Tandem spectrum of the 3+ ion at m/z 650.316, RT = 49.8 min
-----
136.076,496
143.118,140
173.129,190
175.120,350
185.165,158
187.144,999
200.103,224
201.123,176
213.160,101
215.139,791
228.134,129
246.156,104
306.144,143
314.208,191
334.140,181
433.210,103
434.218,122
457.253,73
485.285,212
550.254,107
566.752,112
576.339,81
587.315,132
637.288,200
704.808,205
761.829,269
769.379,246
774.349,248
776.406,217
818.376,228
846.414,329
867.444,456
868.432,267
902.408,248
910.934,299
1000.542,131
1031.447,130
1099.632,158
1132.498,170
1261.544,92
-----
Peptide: TLVLNFETEGAHSSSNSR
Posterior probability: 99%
PTMs: none | Formula: C81H129N25O31 | Theoretical neutral mass: 1947.9286 Da | Cleavages seen: 12 of 17 | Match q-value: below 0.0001 | From protein: Zinc finger protein 318 (Znf318, Q99PP2) | Organism: Mus musculus | Measured neutral mass: 1947.926 Da | Stretches of unproven order: T1-L2, G10-A11, S14-S17
Explained peaks: {"y1": 175.120, "internal LV-28": 185.165, "a2": 187.144, "internal LV": 213.160, "b2": 215.139, "internal LN": 228.134, "b3": 314.208, "y5": 550.254, "y11^2": 566.752, "y6": 637.288, "y13^2": 704.808, "y14^2": 761.829, "y7": 774.349, "y15^2": 818.376, "y9": 902.408, "y10": 1031.447, "y11": 1132.498, "y12": 1261.544}

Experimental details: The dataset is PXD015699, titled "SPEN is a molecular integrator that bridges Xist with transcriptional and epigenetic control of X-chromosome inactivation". Organism of origin: Mus musculus. Conditions of this sample: material: nuclear extract; extract: GFP-trap immunoprecipitate. Enzyme: trypsin. The fragmentation method was HCD, and the measurements were made on Q Exactive HF-X.